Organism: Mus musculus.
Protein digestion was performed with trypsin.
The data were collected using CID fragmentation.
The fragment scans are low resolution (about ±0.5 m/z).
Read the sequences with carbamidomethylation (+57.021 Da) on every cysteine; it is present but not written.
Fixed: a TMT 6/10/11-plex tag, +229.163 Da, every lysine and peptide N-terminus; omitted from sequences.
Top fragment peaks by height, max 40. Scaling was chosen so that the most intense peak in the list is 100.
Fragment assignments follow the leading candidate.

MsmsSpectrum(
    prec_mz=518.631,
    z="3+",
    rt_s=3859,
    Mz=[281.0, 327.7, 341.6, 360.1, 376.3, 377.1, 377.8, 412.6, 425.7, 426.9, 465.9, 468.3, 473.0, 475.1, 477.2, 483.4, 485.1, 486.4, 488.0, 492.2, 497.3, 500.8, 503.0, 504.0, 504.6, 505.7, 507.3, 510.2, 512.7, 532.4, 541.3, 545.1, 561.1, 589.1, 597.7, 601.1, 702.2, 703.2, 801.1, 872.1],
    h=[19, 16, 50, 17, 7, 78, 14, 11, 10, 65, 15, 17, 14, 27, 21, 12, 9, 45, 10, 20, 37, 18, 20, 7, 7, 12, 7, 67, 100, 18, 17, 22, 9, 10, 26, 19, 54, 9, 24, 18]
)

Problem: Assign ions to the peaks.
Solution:
| m/z | ion |
|---|---|
| 341.6 | b4^2 |
| 360.1 | y3 |
| 377.1 | b5^2 |
| 426.9 | b6^2 |
| 468.3 | b7-H2O^2 |
| 473.0 | y4 |
| 477.2 | b7^2 |
| 512.7 | precursor-H2O^3 |
| 541.3 | b8^2 |
| 545.1 | b3 |
| 601.1 | y5 |
| 702.2 | y6 |
| 703.2 | y6 isotope |
| 801.1 | y7 |
| 872.1 | y8 |

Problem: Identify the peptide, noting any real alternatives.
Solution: LMAHAVTQLANR
Reliability: 99%

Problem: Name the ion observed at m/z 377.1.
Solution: m/z 377.1 = b5^2; the first 5 residues (LMAHA), charge 2+.